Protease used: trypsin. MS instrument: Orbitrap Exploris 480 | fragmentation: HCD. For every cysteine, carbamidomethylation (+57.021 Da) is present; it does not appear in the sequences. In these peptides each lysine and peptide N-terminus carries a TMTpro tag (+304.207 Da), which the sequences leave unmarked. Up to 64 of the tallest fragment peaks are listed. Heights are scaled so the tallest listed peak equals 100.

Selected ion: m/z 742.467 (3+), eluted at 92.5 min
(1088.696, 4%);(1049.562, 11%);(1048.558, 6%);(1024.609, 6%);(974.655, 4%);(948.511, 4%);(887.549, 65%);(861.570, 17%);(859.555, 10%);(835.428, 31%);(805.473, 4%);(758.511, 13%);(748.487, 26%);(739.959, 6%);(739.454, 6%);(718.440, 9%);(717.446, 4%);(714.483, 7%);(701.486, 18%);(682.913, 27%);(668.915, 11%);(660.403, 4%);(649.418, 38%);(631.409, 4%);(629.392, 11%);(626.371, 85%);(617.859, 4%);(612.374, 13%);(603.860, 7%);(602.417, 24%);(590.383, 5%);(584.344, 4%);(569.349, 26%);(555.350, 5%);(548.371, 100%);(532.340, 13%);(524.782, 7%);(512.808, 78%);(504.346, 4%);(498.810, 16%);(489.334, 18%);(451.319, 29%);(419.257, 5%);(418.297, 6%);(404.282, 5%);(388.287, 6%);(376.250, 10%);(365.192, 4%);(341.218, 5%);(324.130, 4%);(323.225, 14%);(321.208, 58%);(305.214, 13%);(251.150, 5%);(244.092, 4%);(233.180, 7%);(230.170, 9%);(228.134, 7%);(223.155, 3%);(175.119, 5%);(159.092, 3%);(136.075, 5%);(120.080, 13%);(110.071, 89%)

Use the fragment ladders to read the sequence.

Precursor (3+) at m/z 742.467: neutral mass 2224.379 Da.

y ladder, read from the C-terminal end, beginning with water plus a proton (19.018):
y1 451.319: +432.301 = K(+304.21)
y2 548.371: +97.052 = P
y3 649.418: +101.047 = T
y4 748.487: +99.069 = V
y5 861.570: +113.083 = L/I
y6 974.655: +113.085 = L/I
y7 1088.696: +114.041 = N
Mass difference, last y ion to MH+: 1136.69 = a stretch of undetermined residues

In the b series, reading runs from the N-terminus and begins at a proton (1.007):
b1 376.250: +375.243 = A with the terminal +304.21
b2 489.334: +113.084 = L/I
b3 602.417: +113.083 = L/I
b4 701.486: +99.069 = V
b5 758.511: +57.025 = G
b6 887.549: +129.038 = E
b7 1024.609: +137.060 = H

Joining the ladders at b 1024.609 and y 1088.696: 113.09 = L/I

Sequence matched: ALLVGEHLNIIVTPK (theoretical mass 2224.380 Da). Note that the steps do not separate L from I.

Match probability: 99%
Peak identities:
451.32: y1
548.37: y2
649.42: y3
748.49: y4
861.57: y5
974.66: y6
1088.70: y7
376.25: b1
489.33: b2
602.42: b3
701.49: b4
758.51: b5
887.55: b6
1024.61: b7
512.81: b7++
569.35: b8++
626.37: b9++
682.91: b10++
739.45: b11++
631.41: y3-H2O
617.86: b9-NH3++
859.56: a6
223.16: int HL-CO
228.13: int LN
251.15: int HL
324.13: int GEH
341.22: int LNI
365.19: int HLN
110.07: immonium H
305.21: tag ion
739.96: b11++ M+1